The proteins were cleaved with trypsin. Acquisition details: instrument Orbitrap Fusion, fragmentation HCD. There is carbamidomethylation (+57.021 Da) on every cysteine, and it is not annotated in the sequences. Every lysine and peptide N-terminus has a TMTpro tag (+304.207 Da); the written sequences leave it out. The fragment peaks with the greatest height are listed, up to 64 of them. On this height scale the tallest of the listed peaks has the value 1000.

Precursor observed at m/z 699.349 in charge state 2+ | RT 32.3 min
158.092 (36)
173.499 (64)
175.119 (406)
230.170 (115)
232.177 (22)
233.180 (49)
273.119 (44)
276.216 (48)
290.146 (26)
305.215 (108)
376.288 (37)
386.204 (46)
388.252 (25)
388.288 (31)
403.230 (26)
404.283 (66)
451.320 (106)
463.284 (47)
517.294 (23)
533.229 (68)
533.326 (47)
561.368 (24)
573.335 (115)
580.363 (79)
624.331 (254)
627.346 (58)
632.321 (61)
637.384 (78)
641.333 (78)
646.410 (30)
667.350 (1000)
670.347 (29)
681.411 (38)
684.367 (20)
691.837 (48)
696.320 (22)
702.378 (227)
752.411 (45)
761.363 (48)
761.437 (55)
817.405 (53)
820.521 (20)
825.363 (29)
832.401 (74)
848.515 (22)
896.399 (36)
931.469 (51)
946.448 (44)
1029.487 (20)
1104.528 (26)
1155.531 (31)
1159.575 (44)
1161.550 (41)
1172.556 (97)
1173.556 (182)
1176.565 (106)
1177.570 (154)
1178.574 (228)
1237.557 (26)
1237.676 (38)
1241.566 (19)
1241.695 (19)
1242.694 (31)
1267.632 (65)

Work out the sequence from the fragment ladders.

A precursor at m/z 699.349 with charge 2+ means a neutral mass of 1396.683 Da.

From the C-terminus, the y series, with water plus one proton (19.018) as its origin:
y1 175.119: +156.101 = R
y2 290.146: +115.027 = D
y3 403.230: +113.084 = L/I
y5 573.335: +170.105 = maybe A + V, or G + L/I; order not shown
y6 702.378: +129.043 = E
y7 817.405: +115.027 = D
y8 946.448: +129.043 = E
Last y -> MH+ (whole peptide): 451.24 = M(+15.99) with the terminal +304.21

b ions read from the N-terminal end; the starting point is a proton (1.007):
b ion 696.320: +695.313 = a gap, left open
b ion 825.363: +129.043 = E
b ion 896.399: +71.036 = A

Given the precursor mass, the b ion at 896.399 and the y ion at 403.230 break bonds that are 99.07 apart: V

For the matched peptide, M[+15.9949]EDEAVLDR, the calculated mass is 1396.683 Da. The ladders do not distinguish L from I.

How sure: 99%
Assigned peaks:
| m/z | ion |
|---|---|
| 158.092 | y1-NH3 |
| 175.119 | y1 |
| 273.119 | y2-NH3 |
| 290.146 | y2 |
| 305.215 | cleaved tag |
| 386.204 | y3-NH3 |
| 403.230 | y3 |
| 517.294 | b2-CH4SO |
| 573.335 | y5 |
| 632.321 | b3-CH4SO |
| 667.350 | prec-CH4SO^2 |
| 684.367 | y6-H2O |
| 696.320 | b3 |
| 702.378 | y6 |
| 761.363 | b4-CH4SO |
| 817.405 | y7 |
| 825.363 | b4 |
| 832.401 | b5-CH4SO |
| 896.399 | b5 |
| 931.469 | b6-CH4SO |
| 946.448 | y8 |
| 1159.575 | b8-CH4SO |